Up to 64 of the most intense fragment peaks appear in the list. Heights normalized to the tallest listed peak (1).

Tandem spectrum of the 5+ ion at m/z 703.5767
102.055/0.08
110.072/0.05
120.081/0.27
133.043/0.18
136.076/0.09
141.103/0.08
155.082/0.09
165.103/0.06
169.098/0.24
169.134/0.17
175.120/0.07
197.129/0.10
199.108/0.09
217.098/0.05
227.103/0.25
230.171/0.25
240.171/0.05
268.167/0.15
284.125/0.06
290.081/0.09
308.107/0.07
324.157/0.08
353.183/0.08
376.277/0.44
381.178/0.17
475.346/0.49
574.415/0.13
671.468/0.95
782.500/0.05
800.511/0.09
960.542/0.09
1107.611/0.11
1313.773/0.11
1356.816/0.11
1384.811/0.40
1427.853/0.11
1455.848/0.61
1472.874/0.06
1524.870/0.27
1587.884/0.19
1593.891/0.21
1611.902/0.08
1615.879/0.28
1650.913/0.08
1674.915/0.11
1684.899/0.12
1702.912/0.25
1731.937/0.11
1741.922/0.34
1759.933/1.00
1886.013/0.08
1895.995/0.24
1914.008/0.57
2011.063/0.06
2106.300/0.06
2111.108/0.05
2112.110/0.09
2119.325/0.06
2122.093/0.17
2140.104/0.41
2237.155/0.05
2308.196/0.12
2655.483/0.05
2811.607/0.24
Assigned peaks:
- E immonium, 102.055
- F immonium, 120.081
- C(cam) immonium, 133.043
- internal-PA-CO, 141.103
- internal-GP, 155.082
- internal-PA, 169.098
- internal-PV-CO, 169.134
- internal-PV, 197.129
- internal-PE-CO, 199.108
- internal-PE, 227.103
- whole tag, 230.171
- internal-PAV, 268.167
- internal-GPE, 284.125
- internal-C[Carbamidomethyl]E, 290.081
- internal-FC[Carbamidomethyl], 308.107
- internal-PEP, 324.157
- y(1), 376.277
- internal-PGPE, 381.178
- y(2), 475.346
- y(3), 574.415
- y(4), 671.468
- y(5)-H2O, 782.500
- y(5), 800.511
- y(6), 960.542
- y(7), 1107.611
- b(9), 1313.773
- a(10), 1356.816
- b(10), 1384.811
- a(11), 1427.853
- b(11), 1455.848
- a(12), 1587.884
- b(12), 1615.879
- a(13), 1674.915
- b(13)-H2O, 1684.899
- b(13), 1702.912
- a(14), 1731.937
- b(14)-H2O, 1741.922
- b(14), 1759.933
- a(16), 1886.013
- b(16)-H2O, 1895.995
- b(16), 1914.008
- b(17), 2011.063
- a(18), 2112.110
- b(18)-H2O, 2122.093
- b(18), 2140.104
- b(19), 2237.155
- b(20), 2308.196
Top candidate: [TMT6plex]-K[TMT6plex]SRPNASGGAAC[Carbamidomethyl]SGPGPEPAVFC[Carbamidomethyl]EPVVK[TMT6plex]
Est. probability: 99%
Other candidates: none in contention
Modifications: a TMT 6/10/11-plex tag on the N-terminus, a TMT 6/10/11-plex tag on K1, carbamidomethylation on C12, carbamidomethylation on C23 and a TMT 6/10/11-plex tag on K28
Molecular formula: C144[13C]12H252N39[15N]3O45S2
Precursor mass error: -0.2 ppm
Backbone bonds with an ion: 18 of 27
From protein: 2',5'-phosphodiesterase 12 (PDE12, Q6L8Q7)
Residues: 97-124
Neutral mass: 3512.847 Da

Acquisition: Biological source: Homo sapiens. Recorded for this sample: strain: iPSC line with NKX2-1 GFP and SFTPC tdTomato reporters; material: iPSC-derived alveolar epithelial type 2 cells; genotype: doxycycline-inducible KRAS G12D in AAVS1; extract: whole proteome; tmt mix: doxycycline vs vehicle. The sample was digested using trypsin. Which instrument? Q Exactive HF-X. Where isotope peaks gave a fragment's charge, it was converted to its singly charged m/z.